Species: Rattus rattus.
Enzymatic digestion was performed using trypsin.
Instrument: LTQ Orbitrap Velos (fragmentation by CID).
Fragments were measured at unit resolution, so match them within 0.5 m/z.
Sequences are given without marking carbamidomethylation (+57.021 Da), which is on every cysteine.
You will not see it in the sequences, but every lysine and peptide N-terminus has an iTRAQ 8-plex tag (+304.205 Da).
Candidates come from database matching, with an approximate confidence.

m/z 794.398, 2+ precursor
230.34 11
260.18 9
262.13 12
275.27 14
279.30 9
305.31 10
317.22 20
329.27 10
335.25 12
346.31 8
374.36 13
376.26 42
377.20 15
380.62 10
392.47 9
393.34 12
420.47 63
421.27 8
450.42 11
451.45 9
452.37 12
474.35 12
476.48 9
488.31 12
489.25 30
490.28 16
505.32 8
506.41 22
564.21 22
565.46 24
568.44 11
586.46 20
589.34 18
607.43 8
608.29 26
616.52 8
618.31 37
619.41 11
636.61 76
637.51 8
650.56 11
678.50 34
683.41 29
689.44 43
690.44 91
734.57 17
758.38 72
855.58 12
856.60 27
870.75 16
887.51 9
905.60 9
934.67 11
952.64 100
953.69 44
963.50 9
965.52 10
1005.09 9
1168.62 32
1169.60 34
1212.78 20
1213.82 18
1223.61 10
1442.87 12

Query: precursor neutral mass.
1586.781 Da, found by subtracting 1.00728 from the m/z and multiplying the difference by 2.

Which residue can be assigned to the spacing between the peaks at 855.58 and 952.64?
Spacing 97.06 -> proline (P), residue mass 97.05.

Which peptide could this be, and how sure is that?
{"DSEPPGPIDNSR": "confident"}

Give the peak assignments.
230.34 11 unassigned
260.18 9 unassigned
262.13 12 y2
275.27 14 unassigned
279.30 9 unassigned
305.31 10 unassigned
317.22 20 unassigned
329.27 10 unassigned
335.25 12 unassigned
346.31 8 unassigned
374.36 13 unassigned
376.26 42 y3
377.20 15 y3 isotope
380.62 10 unassigned
392.47 9 a1
393.34 12 unassigned
420.47 63 b1
421.27 8 b1 isotope
450.42 11 unassigned
451.45 9 unassigned
452.37 12 unassigned
474.35 12 y4-NH3
476.48 9 unassigned
488.31 12 unassigned
489.25 30 b2-H2O
490.28 16 unassigned
505.32 8 unassigned
506.41 22 unassigned
564.21 22 unassigned
565.46 24 unassigned
568.44 11 unassigned
586.46 20 y5-H2O
589.34 18 unassigned
607.43 8 unassigned
608.29 26 a3
616.52 8 unassigned
618.31 37 b3-H2O
619.41 11 b3-H2O isotope
636.61 76 b3
637.51 8 b3 isotope
650.56 11 unassigned
678.50 34 unassigned
683.41 29 y6-H2O
689.44 43 unassigned
690.44 91 unassigned
734.57 17 unassigned
758.38 72 y7
855.58 12 y8
856.60 27 unassigned
870.75 16 unassigned
887.51 9 b6
905.60 9 unassigned
934.67 11 y9-H2O
952.64 100 y9
953.69 44 y9 isotope
963.50 9 unassigned
965.52 10 unassigned
1005.09 9 unassigned
1168.62 32 y11
1169.60 34 unassigned
1212.78 20 b9
1213.82 18 b9 isotope
1223.61 10 unassigned
1442.87 12 unassigned

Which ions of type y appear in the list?
y2, y3, y7, y8, y9 and y11.

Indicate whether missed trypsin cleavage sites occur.
No missed sites.

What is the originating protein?
Ubiquitin carboxyl-terminal hydrolase (Usp20, A6JU13, Rattus norvegicus), residues 837 to 848.